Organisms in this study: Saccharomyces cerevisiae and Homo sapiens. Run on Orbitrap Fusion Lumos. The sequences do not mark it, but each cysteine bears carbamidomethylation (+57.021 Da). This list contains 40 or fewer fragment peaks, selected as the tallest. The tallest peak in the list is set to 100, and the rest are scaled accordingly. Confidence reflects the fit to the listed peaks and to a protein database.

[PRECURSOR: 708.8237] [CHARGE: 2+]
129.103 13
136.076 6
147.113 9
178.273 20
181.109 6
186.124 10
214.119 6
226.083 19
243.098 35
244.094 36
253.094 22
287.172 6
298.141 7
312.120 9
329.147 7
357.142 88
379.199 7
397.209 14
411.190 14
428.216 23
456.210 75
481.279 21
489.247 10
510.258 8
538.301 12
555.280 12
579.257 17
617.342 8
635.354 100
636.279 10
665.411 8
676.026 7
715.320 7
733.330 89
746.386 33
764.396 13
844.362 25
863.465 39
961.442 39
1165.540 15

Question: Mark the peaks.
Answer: 147.113 [y1 +K], 579.257 [y5], 636.279 [y6 +G], 733.330 [y7 +P], 961.442 [y9 +VE], 243.098 [b2 +(+42.01)-AE], 357.142 [b3 +N], 456.210 [b4 +V], 555.280 [b5 +V], 129.103 [y1-H2O], 287.172 [y3-H3PO4], 481.279 [y5-H3PO4], 538.301 [y6-H3PO4], 635.354 [y7-H3PO4], 715.320 [y7-H2O], 764.396 [y8-H3PO4], 844.362 [y8-H2O], 863.465 [y9-H3PO4], 329.147 [a3], 428.216 [a4], 186.124 [internal-NV-CO], 214.119 [internal-NV], 226.083 [internal-EN-H2O], 244.094 [internal-EN]

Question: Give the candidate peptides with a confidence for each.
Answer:
1) (+42.01)-AENVVEPGPPS(+79.97)AK - very strong, 99%

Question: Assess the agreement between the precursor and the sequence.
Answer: That is an error of -0.4 ppm, since the calculated m/z is 708.8240.

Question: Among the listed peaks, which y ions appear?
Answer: y1, y5, y6, y7 and y9.

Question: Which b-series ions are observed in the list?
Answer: b2, b3, b4 and b5.